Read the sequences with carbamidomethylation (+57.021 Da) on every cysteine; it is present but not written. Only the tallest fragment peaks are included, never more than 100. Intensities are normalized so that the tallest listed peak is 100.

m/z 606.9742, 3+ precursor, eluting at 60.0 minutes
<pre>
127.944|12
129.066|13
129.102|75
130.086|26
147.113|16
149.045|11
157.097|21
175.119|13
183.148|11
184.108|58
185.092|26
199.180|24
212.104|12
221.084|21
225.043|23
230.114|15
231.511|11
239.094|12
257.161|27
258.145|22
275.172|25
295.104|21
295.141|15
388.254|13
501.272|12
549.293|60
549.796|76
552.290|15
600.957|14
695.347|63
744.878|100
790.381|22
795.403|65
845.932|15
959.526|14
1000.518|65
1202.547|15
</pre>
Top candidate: GATTVERDTEEEILQK (prob. 90%)
Precursor mass error: +0.0 ppm; Explained intensity: 46%; Backbone bonds with an ion: 7 of 15; Order not fixed by the main ion series: G1-A2, E6-I13
Assigned peaks:
b2	129.066
y1-H2O	129.102
y1-NH3	130.086
y1	147.113
b3-H2O	212.104
b3	230.114
y2-H2O	257.161
y2-NH3	258.145
y2	275.172
y3	388.254
y11²⁺	695.347
y12²⁺	744.878
y13²⁺	795.403
y14²⁺	845.932

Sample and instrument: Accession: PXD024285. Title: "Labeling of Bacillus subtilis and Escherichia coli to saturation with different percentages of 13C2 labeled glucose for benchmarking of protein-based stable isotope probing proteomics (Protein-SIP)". Species listed for the study: Escherichia coli and Bacillus subtilis subsp. subtilis 6051-HGW. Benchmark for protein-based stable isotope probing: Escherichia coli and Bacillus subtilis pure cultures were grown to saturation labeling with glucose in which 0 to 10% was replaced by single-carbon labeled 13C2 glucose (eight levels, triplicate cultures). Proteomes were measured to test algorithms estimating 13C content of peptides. Conditions of this sample: strain: ATCC 6051; material: cells; medium: Bacillus minimal medium with glucose; treatment: glucose-2-13C labeling; dose: 0% 13C2 glucose (natural abundance). Protease: trypsin. Instrument: Q Exactive Plus (fragmentation by HCD).